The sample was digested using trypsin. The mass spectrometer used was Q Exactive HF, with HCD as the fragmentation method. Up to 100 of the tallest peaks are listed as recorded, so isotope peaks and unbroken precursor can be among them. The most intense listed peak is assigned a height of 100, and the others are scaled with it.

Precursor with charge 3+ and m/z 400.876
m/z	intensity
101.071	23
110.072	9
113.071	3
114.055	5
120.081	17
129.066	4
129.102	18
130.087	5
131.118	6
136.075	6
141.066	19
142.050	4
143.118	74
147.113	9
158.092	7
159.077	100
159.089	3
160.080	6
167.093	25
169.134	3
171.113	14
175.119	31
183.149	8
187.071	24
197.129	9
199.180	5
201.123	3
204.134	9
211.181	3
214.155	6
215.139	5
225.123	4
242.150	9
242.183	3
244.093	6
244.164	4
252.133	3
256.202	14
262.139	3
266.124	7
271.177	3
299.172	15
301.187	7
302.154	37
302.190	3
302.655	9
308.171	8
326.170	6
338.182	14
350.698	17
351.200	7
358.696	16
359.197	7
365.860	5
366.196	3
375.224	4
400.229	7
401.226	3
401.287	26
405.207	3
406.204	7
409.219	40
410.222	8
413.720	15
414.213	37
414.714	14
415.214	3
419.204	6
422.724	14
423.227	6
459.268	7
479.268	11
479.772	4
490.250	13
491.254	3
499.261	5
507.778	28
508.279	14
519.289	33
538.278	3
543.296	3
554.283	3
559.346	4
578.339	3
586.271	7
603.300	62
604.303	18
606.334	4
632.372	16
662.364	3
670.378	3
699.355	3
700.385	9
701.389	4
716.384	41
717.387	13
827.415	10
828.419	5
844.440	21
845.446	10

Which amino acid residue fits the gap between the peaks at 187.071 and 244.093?
The two peaks differ by 57.022; this matches glycine (G), residue mass 57.021.

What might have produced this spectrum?
DAGLQLH(cam)AYR (90%)

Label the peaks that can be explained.
159.08 -> a2 | 143.12 -> int. GL-28 | 603.30 -> y4 | 716.38 -> y5 | 409.22 -> y3 | 302.15 -> y4^2 | 414.21 -> y6-17^2 | 175.12 -> y1 | 507.78 -> y8^2 | 187.07 -> b2 | 101.07 -> Imm-Q | 844.44 -> y6 | 604.30 -> y4+i | 358.70 -> y5^2 | 299.17 -> int. GLQ | 338.18 -> y2 | 171.11 -> int. GL | 422.72 -> y6^2 | 414.71 -> y6-17^2+i | 508.28 -> y8^2+i | 717.39 -> y5+i | 479.27 -> y7^2 | 827.42 -> y6-17 | 845.45 -> y6+i | 110.07 -> Imm-H | 242.15 -> int. LQ | 302.66 -> y4^2+i | 410.22 -> y3+i | 308.17 -> int. LH(cam) | 359.20 -> y5^2+i | 266.12 -> int. H(cam)A | 158.09 -> y1-17 | 586.27 -> y4-17 | 136.08 -> Imm-Y | 160.08 -> a2+i | 423.23 -> y6^2+i | 214.16 -> int. LQ-28 | 244.09 -> b3 | 499.26 -> y8-17^2 | 828.42 -> y6-17+i | 479.77 -> y7^2+i | 129.07 -> int. AG | 699.36 -> y5-17 | 543.30 -> y9^2 | 415.21 -> y6-17^2+2i

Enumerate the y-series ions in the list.
y1, y2, y3, y4, y5, y6, y7, y8 and y9.

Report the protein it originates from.
Aspartate aminotransferase, mitochondrial (GOT2, P08907), residues 142 to 151.

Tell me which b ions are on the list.
b2 and b3.